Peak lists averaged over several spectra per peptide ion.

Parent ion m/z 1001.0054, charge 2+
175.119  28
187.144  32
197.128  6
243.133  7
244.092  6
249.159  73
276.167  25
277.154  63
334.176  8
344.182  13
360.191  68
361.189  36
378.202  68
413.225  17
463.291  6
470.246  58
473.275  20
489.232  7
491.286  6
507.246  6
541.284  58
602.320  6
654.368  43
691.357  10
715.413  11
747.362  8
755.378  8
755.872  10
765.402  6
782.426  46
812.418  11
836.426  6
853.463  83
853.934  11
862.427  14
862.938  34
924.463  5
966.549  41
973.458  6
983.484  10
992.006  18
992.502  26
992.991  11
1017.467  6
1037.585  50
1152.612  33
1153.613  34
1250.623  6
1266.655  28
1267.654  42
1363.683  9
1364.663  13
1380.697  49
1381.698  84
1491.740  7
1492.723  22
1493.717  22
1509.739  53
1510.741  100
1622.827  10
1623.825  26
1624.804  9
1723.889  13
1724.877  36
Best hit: YITIENN(deam)DALAQLAGHTR
P(correct): 0.50
Runners-up: YITIEN(deam)NDALAQLAGHTR (0.45)
Protein's organism: Escherichia coli
Assigned peaks, assuming the first:
y1: 175.119
int IE: 243.133
int EN: 244.092
a2: 249.159
y2: 276.167
b2: 277.154
int TIE: 344.182
b3-18: 360.191
b3-18 13C: 361.189
b3: 378.202
y3: 413.225
a4: 463.291
y4: 470.246
b4-18: 473.275
b4: 491.286
y5: 541.284
b5-18: 602.320
y6: 654.368
y14-17^2: 747.362
y14^2: 755.872
y7-17: 765.402
y7: 782.426
y15^2: 812.418
y8: 853.463
y16-18^2: 853.934
y16^2: 862.938
y9: 966.549
p-18^2: 992.006
p-17^2: 992.502
p-17^2 13C: 992.991
y10: 1037.585
y11: 1152.612
y11 13C: 1153.613
y12-17: 1250.623
y12: 1267.654
y13-18: 1363.683
y13-17: 1364.663
y13: 1381.698
y14-18: 1492.723
y14-18 13C: 1493.717
y14: 1510.741
y15: 1623.825
y15 13C: 1624.804

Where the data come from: The material is from Escherichia coli. The peptide ions were fragmented by HCD.